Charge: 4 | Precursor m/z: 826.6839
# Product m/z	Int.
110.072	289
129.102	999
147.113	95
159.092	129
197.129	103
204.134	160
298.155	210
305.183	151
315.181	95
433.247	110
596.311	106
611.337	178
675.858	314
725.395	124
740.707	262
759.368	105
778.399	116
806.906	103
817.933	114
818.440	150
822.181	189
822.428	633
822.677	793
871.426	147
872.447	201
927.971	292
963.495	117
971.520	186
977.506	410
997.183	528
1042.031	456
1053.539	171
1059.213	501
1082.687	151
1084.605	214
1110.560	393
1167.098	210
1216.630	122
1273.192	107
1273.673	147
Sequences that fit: {"KWTDEVLVLHEVLEIEKERAEAYSMTGK": "99%"}
Calculated monoisotopic mass: 3302.6857 Da
Mass error: +6.3 ppm
Explained intensity: 88%
Protein match: A-type ATP synthase subunit I (atpI, Q6LYF2)
Protein positions: 276-303
Observed mass: 3302.706 Da
Residues whose order the peaks leave open: D4-V6, I15-M25
Explained peaks:
y1-18 129.102
precursor-17^4 M+1 822.677
precursor-17^4 822.428
y26^3 997.183
y27^3 1059.213
y18^2 1042.031
y17^2 977.506
y19^2 1110.560
b11^2 675.858
y16^2 927.971
imm(H) 110.072
y19^3 740.707
b9 1084.605
y20^2 1167.098
b2-17 298.155
b7 872.447
precursor-18^4 822.181
b8 971.520
b10^2 611.337
y2 204.134
y3 305.183
y15^2 871.426
imm(W) 159.092
b12^2 725.395
y21^2 1216.630
y25^3 963.495
y20^3 778.399
b6 759.368
y14^2 806.906
b2 315.181
y1 147.113

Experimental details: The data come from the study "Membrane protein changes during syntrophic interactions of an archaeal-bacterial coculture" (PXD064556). Organisms in this study: Nitratidesulfovibrio vulgaris str. Hildenborough and Methanococcus maripaludis S2. Experimental condition: treatment: monoculture; material: whole cells; medium: CCMA medium, anaerobic, 37 °C; time: stationary phase. The protein sample was treated with trypsin for digestion. Instrument: Orbitrap Exploris 480 (fragmentation by HCD).